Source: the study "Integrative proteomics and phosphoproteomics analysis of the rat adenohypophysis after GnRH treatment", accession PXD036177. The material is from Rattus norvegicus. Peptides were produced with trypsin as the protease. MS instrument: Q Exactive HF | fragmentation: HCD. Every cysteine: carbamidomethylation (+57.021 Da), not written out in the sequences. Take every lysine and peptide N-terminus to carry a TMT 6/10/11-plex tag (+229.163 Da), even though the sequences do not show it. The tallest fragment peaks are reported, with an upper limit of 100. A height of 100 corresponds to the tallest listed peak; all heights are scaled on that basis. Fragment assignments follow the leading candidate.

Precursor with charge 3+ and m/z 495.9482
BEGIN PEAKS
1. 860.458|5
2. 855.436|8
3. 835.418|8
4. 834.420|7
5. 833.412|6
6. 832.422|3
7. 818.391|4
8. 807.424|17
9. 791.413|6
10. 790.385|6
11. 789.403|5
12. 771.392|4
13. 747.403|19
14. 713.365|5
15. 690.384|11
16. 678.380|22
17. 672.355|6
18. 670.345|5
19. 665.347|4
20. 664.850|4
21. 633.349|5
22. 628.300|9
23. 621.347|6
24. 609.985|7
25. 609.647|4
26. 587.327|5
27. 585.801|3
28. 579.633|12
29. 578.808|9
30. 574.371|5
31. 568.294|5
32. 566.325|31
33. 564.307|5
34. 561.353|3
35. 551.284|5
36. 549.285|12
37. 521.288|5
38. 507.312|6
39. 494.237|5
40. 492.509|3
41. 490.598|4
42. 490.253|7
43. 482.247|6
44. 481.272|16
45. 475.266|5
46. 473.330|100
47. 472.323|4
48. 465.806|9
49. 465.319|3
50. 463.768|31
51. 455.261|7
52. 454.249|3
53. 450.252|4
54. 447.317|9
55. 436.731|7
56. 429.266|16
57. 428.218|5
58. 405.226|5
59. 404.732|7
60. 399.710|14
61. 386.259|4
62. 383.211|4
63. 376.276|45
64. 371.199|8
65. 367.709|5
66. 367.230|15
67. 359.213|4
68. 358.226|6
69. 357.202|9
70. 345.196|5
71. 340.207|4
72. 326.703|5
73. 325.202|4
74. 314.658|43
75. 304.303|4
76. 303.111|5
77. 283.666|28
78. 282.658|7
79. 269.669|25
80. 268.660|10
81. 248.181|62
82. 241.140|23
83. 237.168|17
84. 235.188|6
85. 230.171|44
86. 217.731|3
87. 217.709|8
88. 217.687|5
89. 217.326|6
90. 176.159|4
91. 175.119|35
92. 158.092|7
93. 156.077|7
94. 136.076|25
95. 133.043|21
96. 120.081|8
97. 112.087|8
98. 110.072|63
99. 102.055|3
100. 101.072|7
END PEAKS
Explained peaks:
- 376.276: y1
- 507.312: y2
- 678.380: y4
- 807.424: y5
- 358.226: b1
- 429.266: b2
- 566.325: b3
- 283.666: b3++
- 340.207: b4++
- 404.732: b5++
- 789.403: y5-H2O
- 790.385: y5-NH3
- 791.413: b5-NH3
- 303.111: int(GNM)
- 101.072: imm. Q
- 102.055: imm. E
- 110.072: imm. H
- 230.171: cleaved tag
Putative peptide: QAHIEGNMK (firm, 99%)
Modifications: only the fixed ones | Chemical formula: C58[13C]8H110N16[15N]2O18S | Theoretical neutral mass: 1484.8175 Da | Error: +3.5 ppm | Explained intensity: 28% | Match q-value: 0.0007 | Source protein: GDP-mannose 4,6 dehydratase (Gmds, F7FFK9) | Protein's organism: Rattus norvegicus | Precursor neutral mass: 1484.823 Da | Peptide ends: one end was not made by the enzyme | Residues whose order the peaks leave open: G6-N7